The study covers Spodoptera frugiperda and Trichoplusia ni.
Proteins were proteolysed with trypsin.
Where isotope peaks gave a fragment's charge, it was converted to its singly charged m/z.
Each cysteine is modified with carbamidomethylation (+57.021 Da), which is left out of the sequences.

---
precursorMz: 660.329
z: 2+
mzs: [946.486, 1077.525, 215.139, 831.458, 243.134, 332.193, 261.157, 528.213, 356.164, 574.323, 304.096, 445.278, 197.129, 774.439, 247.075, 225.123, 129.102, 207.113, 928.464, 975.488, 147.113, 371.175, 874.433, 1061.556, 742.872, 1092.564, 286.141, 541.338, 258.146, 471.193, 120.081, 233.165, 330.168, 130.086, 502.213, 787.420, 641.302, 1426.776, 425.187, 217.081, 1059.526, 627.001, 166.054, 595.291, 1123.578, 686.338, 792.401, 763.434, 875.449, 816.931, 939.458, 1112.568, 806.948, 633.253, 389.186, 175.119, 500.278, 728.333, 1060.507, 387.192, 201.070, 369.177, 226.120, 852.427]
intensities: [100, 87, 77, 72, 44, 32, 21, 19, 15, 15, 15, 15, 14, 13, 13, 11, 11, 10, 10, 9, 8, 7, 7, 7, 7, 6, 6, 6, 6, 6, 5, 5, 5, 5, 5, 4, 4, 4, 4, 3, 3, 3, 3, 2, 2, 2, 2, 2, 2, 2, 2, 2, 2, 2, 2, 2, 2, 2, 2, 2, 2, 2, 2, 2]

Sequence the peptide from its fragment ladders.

The precursor appears at m/z 660.329 with charge 2+; its neutral mass is 1318.643 Da.

From a start of water plus a proton (19.018), the y ions read from the C-terminal end:
y1 147.113: +128.095 = K
y2 261.157: +114.044 = N
y3 332.193: +71.036 = A
y4 445.278: +113.085 = L/I
y5 574.323: +129.045 = E
y7 774.439: +200.116 = a gap consistent with L/I + S, or T + V
y8 831.458: +57.019 = G
y9 946.486: +115.028 = D
y10 1077.525: +131.039 = M
How far from the last y ion to MH+? 242.13 = a gap consistent with E + L/I, or K + N

These singly charged ions give only part of the sequence: <gap 242.13>MDG<gap 200.116>ELANK. Mass does not tell L from I, so L stands for either.

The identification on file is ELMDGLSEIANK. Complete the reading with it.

242.13 Da is EL, whose residues add up to 242.127.
200.116 Da is LS, whose residues add up to 200.116.
Peptide mass: 1318.644 Da (calculated).

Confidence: 99%
Peak identities: 129.102 (y1-18) | 130.086 (y1-17) | 147.113 (y1) | 215.139 (a2) | 217.081 (internal SE) | 225.123 (b2-18) | 243.134 (b2) | 247.075 (internal MD) | 258.146 (internal GLS) | 261.157 (y2) | 286.141 (internal DGL) | 304.096 (internal MDG) | 330.168 (internal LSE) | 332.193 (y3) | 356.164 (b3-18) | 445.278 (y4) | 471.193 (b4-18) | 528.213 (b5-18) | 574.323 (y5) | 641.302 (b6-18) | 728.333 (b7-18) | 774.439 (y7) | 831.458 (y8) | 946.486 (y9) | 1060.507 (y10-17) | 1077.525 (y10)